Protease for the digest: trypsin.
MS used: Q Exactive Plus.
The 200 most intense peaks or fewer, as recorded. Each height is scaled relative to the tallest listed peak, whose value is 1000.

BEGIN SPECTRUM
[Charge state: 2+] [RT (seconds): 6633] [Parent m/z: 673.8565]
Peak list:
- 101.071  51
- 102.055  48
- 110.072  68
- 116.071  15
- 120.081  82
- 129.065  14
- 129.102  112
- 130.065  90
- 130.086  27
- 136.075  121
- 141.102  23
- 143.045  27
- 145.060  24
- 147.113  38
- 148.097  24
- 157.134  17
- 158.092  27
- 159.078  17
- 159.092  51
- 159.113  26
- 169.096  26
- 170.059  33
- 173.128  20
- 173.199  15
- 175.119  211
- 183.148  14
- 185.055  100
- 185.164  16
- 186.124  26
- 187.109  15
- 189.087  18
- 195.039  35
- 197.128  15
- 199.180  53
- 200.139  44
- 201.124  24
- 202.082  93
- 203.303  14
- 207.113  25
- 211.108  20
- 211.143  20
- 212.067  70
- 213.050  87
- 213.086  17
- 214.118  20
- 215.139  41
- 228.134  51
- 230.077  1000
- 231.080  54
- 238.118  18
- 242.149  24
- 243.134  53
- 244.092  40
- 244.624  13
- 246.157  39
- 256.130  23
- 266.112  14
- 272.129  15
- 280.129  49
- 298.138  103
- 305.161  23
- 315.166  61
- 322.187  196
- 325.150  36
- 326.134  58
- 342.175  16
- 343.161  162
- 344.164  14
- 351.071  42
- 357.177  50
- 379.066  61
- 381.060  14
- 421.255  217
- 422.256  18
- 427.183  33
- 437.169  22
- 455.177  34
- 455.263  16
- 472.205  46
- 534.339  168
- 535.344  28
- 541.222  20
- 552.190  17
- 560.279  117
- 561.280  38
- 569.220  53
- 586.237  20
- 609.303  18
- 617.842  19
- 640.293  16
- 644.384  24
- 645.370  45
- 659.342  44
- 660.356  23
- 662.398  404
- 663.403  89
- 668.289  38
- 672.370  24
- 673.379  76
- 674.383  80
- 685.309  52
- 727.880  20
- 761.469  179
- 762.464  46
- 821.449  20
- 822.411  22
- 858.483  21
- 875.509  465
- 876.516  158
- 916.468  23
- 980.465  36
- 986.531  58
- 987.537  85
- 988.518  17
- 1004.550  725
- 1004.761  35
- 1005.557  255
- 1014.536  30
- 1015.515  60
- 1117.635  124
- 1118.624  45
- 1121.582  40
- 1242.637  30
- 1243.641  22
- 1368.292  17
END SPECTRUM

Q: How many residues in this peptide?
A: Residue count: 11.

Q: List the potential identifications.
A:
- DNIENVQIVFR - near certain

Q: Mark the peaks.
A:
101.071,Imm-Q
102.055,Imm-E
120.081,Imm-F
158.092,y1-NH3
175.119,y1
186.124,internal NV-CO
200.139,internal NI-CO
202.082,a2
212.067,b2-H2O
213.050,b2-NH3
214.118,internal NV
215.139,internal IE-CO
228.134,internal NI
230.077,b2
231.080,b2 isotope
242.149,internal QI
243.134,internal IE
244.092,internal EN
305.161,y2-NH3
315.166,a3
322.187,y2
325.150,b3-H2O
326.134,b3-NH3
342.175,internal NVQ
343.161,b3
344.164,b3 isotope
357.177,internal NIE
421.255,y3
422.256,y3 isotope
455.177,b4-NH3
455.263,internal NVQI
472.205,b4
534.339,y4
535.344,y4 isotope
569.220,b5-NH3
645.370,y5-NH3
662.398,y5
663.403,y5 isotope
668.289,b6-NH3
685.309,b6
761.469,y6
858.483,y7-NH3
875.509,y7
876.516,y7 isotope
986.531,y8-H2O
1004.550,y8
1005.557,y8 isotope
1117.635,y9

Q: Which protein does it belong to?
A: Glucose-6-phosphate 1-dehydrogenase 6, cytoplasmic (G6PD6, Q9FJI5), residues 239 to 249.

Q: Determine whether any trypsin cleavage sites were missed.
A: None were missed.

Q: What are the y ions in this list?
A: y1, y2, y3, y4, y5, y6, y7, y8 and y9.